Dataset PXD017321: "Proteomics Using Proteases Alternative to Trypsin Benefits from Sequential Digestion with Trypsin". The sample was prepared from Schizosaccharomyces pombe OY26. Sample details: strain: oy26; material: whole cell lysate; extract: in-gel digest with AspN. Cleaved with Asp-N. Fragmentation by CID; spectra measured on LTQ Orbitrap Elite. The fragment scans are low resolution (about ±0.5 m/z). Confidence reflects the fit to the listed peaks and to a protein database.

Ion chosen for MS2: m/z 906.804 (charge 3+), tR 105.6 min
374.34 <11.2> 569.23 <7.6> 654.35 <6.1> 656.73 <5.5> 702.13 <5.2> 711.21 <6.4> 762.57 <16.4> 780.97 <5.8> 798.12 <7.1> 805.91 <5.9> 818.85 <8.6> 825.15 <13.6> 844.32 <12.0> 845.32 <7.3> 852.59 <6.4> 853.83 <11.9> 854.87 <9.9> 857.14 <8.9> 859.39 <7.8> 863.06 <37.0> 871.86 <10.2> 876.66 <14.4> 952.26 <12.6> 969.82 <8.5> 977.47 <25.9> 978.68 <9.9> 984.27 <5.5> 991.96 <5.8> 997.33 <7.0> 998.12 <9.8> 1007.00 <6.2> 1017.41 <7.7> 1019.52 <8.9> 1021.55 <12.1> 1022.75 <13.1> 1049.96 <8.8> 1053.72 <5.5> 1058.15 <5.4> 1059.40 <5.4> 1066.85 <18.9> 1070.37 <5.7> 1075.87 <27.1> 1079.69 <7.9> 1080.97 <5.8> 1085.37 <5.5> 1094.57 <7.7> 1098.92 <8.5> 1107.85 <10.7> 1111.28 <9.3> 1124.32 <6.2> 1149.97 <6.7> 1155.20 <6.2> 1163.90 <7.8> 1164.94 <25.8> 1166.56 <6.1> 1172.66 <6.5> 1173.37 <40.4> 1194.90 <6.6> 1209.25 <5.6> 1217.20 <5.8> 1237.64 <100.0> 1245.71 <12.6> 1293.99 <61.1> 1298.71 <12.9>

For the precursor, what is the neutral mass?
2717.390 Da, from (m/z − 1.00728) × 3.

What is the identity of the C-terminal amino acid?
Asparagine (N).

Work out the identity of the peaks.
y3 = 374.34, y7 = 762.57, y8 = 876.66, y9 = 977.47, y12 = 1298.71, y20(2+) = 1075.87, y21(2+) = 1111.28, y23(2+) = 1217.20, y24(2+) = 1245.71, b6 = 569.23, b10 = 952.26, b13(2+) = 654.35, b14(2+) = 711.21, b16(2+) = 798.12, b17(2+) = 871.86, b20(2+) = 1022.75, b23(2+) = 1173.37, b25(2+) = 1293.99

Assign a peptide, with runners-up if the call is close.
DLGPDAPSQAKNILSSFTNSSTLKLN
Assignment confidence: very high, 99%

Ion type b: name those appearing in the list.
b6, b10, b13, b14, b16, b17, b20, b23 and b25.

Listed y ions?
y3, y7, y8, y9, y12, y20, y21, y23 and y24.